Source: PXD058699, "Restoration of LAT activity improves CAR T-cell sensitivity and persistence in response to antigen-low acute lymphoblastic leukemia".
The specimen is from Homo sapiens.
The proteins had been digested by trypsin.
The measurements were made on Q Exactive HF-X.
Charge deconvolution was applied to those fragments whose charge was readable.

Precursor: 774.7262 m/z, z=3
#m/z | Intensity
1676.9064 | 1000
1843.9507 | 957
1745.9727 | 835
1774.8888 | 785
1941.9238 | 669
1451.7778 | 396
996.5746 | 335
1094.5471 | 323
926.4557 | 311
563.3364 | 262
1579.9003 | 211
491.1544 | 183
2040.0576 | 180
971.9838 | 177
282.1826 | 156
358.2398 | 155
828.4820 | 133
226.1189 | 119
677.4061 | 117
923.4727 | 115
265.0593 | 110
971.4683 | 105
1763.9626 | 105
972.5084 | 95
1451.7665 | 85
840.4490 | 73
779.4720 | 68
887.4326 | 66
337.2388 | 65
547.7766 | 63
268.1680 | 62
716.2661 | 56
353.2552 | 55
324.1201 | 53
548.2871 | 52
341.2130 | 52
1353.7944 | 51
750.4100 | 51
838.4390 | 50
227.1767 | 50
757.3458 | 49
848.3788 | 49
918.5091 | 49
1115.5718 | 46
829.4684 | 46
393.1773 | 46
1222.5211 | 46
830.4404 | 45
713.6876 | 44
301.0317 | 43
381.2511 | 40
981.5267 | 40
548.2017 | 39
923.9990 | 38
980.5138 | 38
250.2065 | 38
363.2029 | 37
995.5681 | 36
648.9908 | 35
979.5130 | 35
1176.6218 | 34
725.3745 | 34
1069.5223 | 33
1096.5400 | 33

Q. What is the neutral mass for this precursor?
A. 2321.157 Da, which is the difference m/z − 1.00728 multiplied by 3.

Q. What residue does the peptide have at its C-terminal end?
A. K (lysine).

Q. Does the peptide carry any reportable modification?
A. Yes. On the peptide: phosphorylation on S6, a SILAC label on K11, phosphorylation on S16 and a SILAC label on K21.

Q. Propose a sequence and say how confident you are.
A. LAPVPS[Phospho]PEPQK[Label:2H(4)]PAPVS[Phospho]PESVK[Label:2H(4)] (confident)

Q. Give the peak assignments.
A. 250.2065 y2, 337.2388 y3, 563.3364 y5, 926.4557 y8, 1094.5471 y10, 547.7766 y10^2, 1451.7778 y13, 1941.9238 y17, 971.4683 y17^2, 1069.5223 y19^2, 282.1826 b3, 381.2511 b4, 828.4820 y8-H3PO4, 996.5746 y10-H3PO4, 1353.7944 y13-H3PO4, 677.4061 y13-H3PO4^2, 1579.9003 y15-H3PO4, 830.4404 y15-H2O^2, 1843.9507 y17-H3PO4, 2040.0576 y19-H3PO4, 1096.5400 y20-NH3^2, 353.2552 a4, 226.1189 int(PQ), 265.0593 int(PS[Phospho]), 268.1680 int(APV), 358.2398 int(PQK[Label:2H(4)]), 491.1544 int(PS[Phospho]PE), 716.2661 int(PS[Phospho]PEPQ)

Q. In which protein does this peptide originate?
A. Chromosome alignment-maintaining phosphoprotein 1 (CHAMP1, Q96JM3), residues 199 to 219.

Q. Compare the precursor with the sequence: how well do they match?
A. The calculated m/z comes out at 774.7260, for an error of +0.3 ppm.

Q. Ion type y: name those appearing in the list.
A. y2, y3, y5, y8, y10, y13, y17 and y19.

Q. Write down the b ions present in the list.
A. b3 and b4.